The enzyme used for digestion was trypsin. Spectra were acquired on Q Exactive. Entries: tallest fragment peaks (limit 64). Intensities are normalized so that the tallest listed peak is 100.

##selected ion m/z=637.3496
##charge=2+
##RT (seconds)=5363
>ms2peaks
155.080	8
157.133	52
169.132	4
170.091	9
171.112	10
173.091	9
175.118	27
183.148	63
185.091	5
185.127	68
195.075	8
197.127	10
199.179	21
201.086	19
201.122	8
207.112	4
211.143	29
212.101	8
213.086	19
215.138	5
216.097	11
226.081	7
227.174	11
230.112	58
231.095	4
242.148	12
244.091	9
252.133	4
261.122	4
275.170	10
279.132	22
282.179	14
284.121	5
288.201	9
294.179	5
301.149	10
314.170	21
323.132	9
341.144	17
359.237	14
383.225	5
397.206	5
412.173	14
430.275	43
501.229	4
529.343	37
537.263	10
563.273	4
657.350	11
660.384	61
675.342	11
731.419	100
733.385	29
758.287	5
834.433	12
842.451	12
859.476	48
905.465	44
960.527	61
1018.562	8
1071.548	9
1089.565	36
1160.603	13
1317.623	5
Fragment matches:
175.118 y(1) +R
288.201 y(2) +L
359.237 y(3) +A
430.275 y(4) +A
529.343 y(5) +V
660.384 y(6) +M
731.419 y(7) +A
859.476 y(8) +Q
960.527 y(9) +T
1089.565 y(10) +E
1160.603 y(11) +A
185.127 b(2) +LA
314.170 b(3) +E
842.451 y(8)-NH3
1071.548 y(10)-H2O
397.206 b(4)-H2O
157.133 a(2)
171.112 internal VA
173.091 internal AE-CO
201.086 internal AE
212.101 internal TQ-H2O
213.086 internal ET-H2O
230.112 internal TQ
231.095 internal ET
242.148 internal VAA
301.149 internal TQA
Proposed sequence: LAETQAMVAALR
Match confidence: 0.99
Alternative assignments: nothing close
Mods: none | Chemical formula: C54H96N16O17S | Calculated mass: 1272.6860 Da | Cleavages seen: 11 of 11 | Stretches of unproven order: none